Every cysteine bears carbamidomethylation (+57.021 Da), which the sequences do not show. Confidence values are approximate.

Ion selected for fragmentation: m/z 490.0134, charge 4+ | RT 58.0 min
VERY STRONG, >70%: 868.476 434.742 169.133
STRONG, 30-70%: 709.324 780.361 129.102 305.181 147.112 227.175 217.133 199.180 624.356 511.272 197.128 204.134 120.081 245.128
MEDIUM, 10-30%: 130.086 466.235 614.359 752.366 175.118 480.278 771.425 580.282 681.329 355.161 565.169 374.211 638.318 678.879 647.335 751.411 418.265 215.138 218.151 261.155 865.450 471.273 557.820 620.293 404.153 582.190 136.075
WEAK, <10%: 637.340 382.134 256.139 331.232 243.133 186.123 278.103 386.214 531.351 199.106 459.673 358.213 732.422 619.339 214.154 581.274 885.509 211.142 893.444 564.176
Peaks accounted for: 175.118 (y1 +R); 374.211 (y3 +AQ); 511.272 (y4 +H); 256.139 (y4^2+); 624.356 (y5 +L); 771.425 (y6 +F); 386.214 (y6^2+); 868.476 (y7 +P); 434.742 (y7^2+); 466.235 (b4); 580.282 (b5 +N); 709.324 (b6 +E); 780.361 (b7 +A); 893.444 (b8 +L); 681.329 (a6); 752.366 (a7); 865.450 (a8); 358.213 (internal-PFL); 120.081 (imm. F)
Peptide: RPPDNEALPVPFLHAQR
Estimated confidence: firm
PTMs: none
Formula: C88H137N27O24
Mass error: -4.3 ppm
Matched intensity: 42%
Bond coverage: 11 of 16
Protein: GPI-anchor transamidase component PIGT (Pigt, Q8BXQ2)
Protein's organism: Mus musculus
Order not shown by the fragments: R1-D4, P9-V10, A15-Q16

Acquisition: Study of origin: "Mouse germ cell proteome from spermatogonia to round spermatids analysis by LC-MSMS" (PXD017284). The biological source of the sample is Mus musculus. The peptides come from proteins digested with trypsin. The mass spectrometer used was Q Exactive HF, with HCD as the fragmentation method.